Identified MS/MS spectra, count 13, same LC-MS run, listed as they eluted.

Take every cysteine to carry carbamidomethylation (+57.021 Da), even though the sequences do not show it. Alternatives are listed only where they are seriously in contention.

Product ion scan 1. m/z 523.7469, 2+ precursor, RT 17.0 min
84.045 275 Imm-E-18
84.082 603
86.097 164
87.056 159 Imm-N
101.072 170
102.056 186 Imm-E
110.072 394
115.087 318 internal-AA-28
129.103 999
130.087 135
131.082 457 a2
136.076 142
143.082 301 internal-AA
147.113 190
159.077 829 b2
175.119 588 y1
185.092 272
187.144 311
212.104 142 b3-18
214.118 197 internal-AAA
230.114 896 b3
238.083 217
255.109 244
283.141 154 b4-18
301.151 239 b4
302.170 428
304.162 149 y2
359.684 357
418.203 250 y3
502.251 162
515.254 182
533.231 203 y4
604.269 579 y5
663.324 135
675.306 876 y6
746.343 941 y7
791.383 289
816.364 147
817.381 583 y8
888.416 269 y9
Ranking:
1. SAAAAAADNER | 0.99
Calculated monoisotopic mass: 1045.4789 Da
Cleavages seen: 9 of 10
Species: Mus musculus
Precursor neutral mass: 1045.479 Da
Stretches of unproven order: S1-A2

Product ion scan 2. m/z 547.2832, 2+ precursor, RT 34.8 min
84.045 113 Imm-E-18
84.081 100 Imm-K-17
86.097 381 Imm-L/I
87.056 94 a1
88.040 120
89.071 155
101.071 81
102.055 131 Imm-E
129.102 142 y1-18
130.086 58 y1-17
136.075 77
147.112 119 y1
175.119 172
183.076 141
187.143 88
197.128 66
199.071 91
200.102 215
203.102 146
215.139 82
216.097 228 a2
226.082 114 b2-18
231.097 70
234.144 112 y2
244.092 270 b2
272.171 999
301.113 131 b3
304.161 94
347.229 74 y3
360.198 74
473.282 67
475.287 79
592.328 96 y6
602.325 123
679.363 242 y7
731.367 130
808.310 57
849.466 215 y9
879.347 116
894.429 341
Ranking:
1. NEGLSSGTLSK selected as M+1 | 0.90
Calculated monoisotopic mass: 1091.5459 Da
Cleavages seen: 7 of 10
Precursor neutral mass: 1092.552 Da (M+1 peak)
Stretches of unproven order: N1-E2, S6-T8
Probably co-isolated: AQYEEIANR [z=2] - y1 = 175.119; b2 = 200.102; y3 = 360.198; y4 = 473.282; y5 = 602.325; y6 = 731.367; y7 = 894.429

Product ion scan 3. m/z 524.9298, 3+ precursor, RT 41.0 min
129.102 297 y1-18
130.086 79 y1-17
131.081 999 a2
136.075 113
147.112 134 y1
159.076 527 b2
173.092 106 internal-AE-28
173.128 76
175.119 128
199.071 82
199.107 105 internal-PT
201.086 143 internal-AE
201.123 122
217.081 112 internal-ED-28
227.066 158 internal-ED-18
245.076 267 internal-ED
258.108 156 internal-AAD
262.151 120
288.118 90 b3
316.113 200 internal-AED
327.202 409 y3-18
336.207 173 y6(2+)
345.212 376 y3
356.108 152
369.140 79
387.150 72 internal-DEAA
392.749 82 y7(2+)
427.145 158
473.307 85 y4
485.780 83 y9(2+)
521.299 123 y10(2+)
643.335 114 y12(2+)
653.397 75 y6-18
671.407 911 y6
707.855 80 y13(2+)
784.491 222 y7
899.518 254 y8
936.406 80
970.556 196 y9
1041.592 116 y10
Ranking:
1. SAEDEAADLPTKPTK | 0.99
Calculated monoisotopic mass: 1571.7679 Da
Cleavages seen: 10 of 14
Species: Mus musculus
Precursor neutral mass: 1571.768 Da
Stretches of unproven order: S1-A2, D4-E5, P10-T11, P13-T14

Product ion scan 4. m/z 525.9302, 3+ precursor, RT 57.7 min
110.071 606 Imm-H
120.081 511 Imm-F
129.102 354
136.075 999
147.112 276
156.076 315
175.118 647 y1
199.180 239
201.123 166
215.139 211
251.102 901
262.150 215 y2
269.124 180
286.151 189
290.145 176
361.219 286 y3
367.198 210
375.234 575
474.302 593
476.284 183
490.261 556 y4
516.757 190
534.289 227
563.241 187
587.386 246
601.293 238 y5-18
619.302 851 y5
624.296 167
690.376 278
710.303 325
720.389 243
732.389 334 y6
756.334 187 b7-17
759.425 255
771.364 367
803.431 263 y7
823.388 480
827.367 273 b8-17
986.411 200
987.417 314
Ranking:
1. QFSHTTAALEEVSR | 0.99
Calculated monoisotopic mass: 1574.7689 Da
Cleavages seen: 7 of 13
Species: Mus musculus
Precursor neutral mass: 1574.769 Da
Stretches of unproven order: Q1-A7
Probably co-isolated: ERPGSTGEGDLVSLR [z=3] - b2 = 286.151; y3 = 375.234; y4 = 474.302; y5 = 587.386; b10 = 986.411

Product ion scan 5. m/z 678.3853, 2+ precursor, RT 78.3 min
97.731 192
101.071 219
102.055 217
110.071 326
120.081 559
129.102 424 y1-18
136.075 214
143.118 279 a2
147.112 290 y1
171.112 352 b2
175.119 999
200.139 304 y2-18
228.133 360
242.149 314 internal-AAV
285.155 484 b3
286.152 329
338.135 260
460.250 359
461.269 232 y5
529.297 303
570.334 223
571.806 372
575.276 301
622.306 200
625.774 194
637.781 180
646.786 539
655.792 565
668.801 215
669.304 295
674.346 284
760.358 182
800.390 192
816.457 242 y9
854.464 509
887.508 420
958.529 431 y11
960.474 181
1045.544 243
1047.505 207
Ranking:
1. GLNLAANAAVTAAAK | 0.99
Calculated monoisotopic mass: 1354.7569 Da
Cleavages seen: 6 of 14
Species: Mus musculus
Precursor neutral mass: 1354.756 Da
Stretches of unproven order: G1-L2, N7-V10, T11-A14

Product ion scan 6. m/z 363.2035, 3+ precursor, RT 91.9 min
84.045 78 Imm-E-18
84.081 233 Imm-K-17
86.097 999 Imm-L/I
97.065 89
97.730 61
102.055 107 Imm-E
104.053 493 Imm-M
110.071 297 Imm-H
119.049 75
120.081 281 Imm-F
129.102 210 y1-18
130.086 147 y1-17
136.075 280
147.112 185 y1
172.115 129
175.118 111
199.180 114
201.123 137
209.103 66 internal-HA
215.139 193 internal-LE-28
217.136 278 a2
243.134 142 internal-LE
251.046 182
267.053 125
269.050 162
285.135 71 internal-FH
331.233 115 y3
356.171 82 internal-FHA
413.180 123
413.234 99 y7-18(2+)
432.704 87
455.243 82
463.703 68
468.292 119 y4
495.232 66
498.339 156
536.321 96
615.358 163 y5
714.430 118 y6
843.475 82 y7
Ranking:
1. MLEVFHAIK | 0.99
Calculated monoisotopic mass: 1086.5896 Da
Cleavages seen: 6 of 8
Species: Mus musculus
Precursor neutral mass: 1086.589 Da
Stretches of unproven order: M1-L2, A7-I8

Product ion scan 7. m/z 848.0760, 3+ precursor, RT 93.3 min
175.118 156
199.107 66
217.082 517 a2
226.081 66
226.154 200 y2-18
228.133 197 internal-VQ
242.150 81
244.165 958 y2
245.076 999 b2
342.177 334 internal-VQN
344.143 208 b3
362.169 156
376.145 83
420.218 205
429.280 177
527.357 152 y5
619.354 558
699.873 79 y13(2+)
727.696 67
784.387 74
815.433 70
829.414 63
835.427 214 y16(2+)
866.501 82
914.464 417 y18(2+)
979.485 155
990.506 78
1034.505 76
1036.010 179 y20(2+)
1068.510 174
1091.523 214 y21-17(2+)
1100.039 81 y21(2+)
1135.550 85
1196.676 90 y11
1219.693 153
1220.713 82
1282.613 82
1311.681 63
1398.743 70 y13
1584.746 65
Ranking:
1. DEVQNEGTAAESDSPLKEDGLLPK | 0.90
Calculated monoisotopic mass: 2541.2082 Da
Cleavages seen: 9 of 23
Species: Mus musculus
Precursor neutral mass: 2541.206 Da
Stretches of unproven order: D1-E2, N5-E6, G7-T8, A9-E11, S12-D13, S14-D19, G20-L22, P23-K24

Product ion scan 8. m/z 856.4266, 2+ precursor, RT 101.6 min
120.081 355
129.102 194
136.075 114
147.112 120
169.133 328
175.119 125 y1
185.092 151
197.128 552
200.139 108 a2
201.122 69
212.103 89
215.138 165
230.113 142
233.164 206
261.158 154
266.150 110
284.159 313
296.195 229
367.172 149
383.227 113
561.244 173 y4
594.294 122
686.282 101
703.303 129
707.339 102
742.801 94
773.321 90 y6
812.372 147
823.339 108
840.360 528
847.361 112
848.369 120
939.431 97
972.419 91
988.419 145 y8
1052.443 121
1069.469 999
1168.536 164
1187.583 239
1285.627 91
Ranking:
1. NIGVNLLNTPDPECR | 0.90
Calculated monoisotopic mass: 1710.8359 Da
Cleavages seen: 4 of 14
Species: Mus musculus
Precursor neutral mass: 1710.839 Da
Stretches of unproven order: N1-L7, N8-T9, P10-D11, P12-C14

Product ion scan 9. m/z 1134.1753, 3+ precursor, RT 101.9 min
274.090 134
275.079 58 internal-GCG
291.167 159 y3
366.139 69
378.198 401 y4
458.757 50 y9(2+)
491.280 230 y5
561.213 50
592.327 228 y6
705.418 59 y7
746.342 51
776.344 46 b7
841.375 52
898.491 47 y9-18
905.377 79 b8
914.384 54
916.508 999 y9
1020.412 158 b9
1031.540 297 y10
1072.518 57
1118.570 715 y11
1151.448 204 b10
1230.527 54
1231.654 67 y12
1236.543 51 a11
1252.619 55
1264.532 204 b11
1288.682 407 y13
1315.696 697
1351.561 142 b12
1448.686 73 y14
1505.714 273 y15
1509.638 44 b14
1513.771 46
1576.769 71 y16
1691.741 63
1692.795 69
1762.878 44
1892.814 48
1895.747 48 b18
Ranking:
1. STSENKEEDMLSGTEADAGCGLSDPNLTLSSGK | 0.99
Calculated monoisotopic mass: 3399.4930 Da
Cleavages seen: 20 of 32
Species: Mus musculus
Precursor neutral mass: 3399.504 Da
Stretches of unproven order: S1-E7, G13-T14, E15-D17, P25-N26, S31-K33

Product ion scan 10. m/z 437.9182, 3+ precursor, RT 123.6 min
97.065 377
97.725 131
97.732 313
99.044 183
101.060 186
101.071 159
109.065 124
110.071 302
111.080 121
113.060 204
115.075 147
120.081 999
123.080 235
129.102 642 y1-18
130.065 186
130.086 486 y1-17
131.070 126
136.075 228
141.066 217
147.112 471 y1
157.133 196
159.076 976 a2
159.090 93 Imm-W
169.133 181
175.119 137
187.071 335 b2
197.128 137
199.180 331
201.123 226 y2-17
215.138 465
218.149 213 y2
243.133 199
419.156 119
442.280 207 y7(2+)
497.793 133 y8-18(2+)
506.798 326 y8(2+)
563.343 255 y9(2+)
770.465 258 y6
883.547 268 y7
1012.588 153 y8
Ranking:
1. DALELLRPWAK | 0.99
Calculated monoisotopic mass: 1310.7347 Da
Cleavages seen: 6 of 10
Species: Mus musculus
Precursor neutral mass: 1310.733 Da
Stretches of unproven order: D1-A2, L6-W9

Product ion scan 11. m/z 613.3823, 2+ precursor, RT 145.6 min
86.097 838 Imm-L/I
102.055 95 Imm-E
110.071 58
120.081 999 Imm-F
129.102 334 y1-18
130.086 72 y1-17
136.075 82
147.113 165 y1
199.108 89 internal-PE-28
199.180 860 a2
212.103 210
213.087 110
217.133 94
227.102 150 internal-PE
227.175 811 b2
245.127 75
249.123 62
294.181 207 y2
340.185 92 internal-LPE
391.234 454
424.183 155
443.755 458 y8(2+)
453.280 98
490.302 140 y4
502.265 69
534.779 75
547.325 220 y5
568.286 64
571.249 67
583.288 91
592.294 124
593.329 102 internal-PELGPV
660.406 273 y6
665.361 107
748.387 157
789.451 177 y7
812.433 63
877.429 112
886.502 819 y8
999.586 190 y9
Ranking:
1. LILPELGPVFK | 0.99
Calculated monoisotopic mass: 1224.7482 Da
Cleavages seen: 8 of 10
Species: Mus musculus
Precursor neutral mass: 1224.750 Da
Stretches of unproven order: P8-V9
Probably co-isolated: KIPNPDFFEDLEPFK [z=3] - y3 = 391.234; b4 = 453.280; b6 = 665.361; y6 = 748.387; b7 = 812.433; y7 = 877.429

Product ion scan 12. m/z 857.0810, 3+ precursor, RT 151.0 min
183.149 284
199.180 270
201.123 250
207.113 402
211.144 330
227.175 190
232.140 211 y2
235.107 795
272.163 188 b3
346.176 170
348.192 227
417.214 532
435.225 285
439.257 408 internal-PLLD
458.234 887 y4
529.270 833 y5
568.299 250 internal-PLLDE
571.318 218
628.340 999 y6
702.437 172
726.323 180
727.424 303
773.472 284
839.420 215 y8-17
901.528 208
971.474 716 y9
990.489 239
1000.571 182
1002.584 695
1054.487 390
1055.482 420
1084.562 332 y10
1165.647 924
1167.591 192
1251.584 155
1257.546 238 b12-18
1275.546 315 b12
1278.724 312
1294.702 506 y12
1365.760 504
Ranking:
1. TGLCSPEDNSLTPLLDEVVAPEGR | 0.90
Calculated monoisotopic mass: 2568.2377 Da
Cleavages seen: 8 of 23
Species: Mus musculus
Precursor neutral mass: 2568.221 Da
Stretches of unproven order: T1-L3, C4-T12, P13-L14, D16-V18, P21-E22, G23-R24

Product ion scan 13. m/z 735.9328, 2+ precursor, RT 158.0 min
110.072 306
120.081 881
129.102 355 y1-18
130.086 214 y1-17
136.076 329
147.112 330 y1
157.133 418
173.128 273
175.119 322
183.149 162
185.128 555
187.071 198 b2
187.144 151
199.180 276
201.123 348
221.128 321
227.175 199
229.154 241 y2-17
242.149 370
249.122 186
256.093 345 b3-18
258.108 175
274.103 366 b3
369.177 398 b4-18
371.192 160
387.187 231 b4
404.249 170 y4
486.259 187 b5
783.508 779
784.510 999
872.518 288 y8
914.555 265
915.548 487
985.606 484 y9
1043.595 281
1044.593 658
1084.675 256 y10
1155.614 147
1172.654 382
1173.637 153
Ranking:
1. DASLVIQQVLSAVK | 0.99
Calculated monoisotopic mass: 1469.8453 Da
Cleavages seen: 7 of 13
Species: Mus musculus
Precursor neutral mass: 1469.851 Da
Stretches of unproven order: D1-A2, Q7-L10, S11-V13

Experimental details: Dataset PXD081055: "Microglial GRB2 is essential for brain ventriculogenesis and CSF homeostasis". The sample analysed here came from Mus musculus. Experimental condition: material: whole brain; genotype: wild type (Grb2 fl/fl control). The protease here was trypsin. Peptides were fragmented with HCD and the spectra were recorded on Q Exactive Plus.